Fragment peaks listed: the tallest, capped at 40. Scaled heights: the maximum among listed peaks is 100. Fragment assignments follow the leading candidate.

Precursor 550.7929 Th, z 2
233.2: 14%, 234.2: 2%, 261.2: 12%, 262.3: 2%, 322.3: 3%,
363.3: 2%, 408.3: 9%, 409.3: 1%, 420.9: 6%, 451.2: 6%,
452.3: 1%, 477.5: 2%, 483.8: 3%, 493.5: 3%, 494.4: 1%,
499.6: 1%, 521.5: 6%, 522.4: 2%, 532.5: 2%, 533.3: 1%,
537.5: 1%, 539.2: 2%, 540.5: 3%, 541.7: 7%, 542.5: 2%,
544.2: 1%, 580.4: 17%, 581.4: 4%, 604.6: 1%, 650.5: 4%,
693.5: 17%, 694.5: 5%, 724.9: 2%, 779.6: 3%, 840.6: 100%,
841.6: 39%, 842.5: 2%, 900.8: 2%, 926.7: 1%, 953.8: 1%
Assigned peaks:
  322.3 y(2)
  451.2 y(3)
  580.4 y(4)
  693.5 y(5)
  840.6 y(6)
  420.9 y(6)(2+)
  261.2 b(2)
  408.3 b(3)
  521.5 b(4)
  650.5 b(5)
  779.6 b(6)
  233.2 a(2)
  493.5 a(4)
  409.3 b(3)+i
  452.3 y(3)+i
  522.4 b(4)+i
  581.4 y(4)+i
  694.5 y(5)+i
  841.6 y(6)+i
Assignment: FIFLEEFR
Estimated confidence: very high, 99%
Modifications: none
Share of listed intensity explained: 86%
Bond coverage: 5 of 7
Neutral mass: 1099.571 Da

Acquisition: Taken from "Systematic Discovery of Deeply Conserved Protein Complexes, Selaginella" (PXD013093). Species of origin: Selaginella moellendorffii. Sample details: run type: fraction series; material: green tissue; extract: native protein extract, size exclusion chromatography; fraction: SEC fraction 26. The digestion used trypsin. The instrument in this experiment was Orbitrap Fusion Lumos. Fragment tolerance: 0.5 m/z.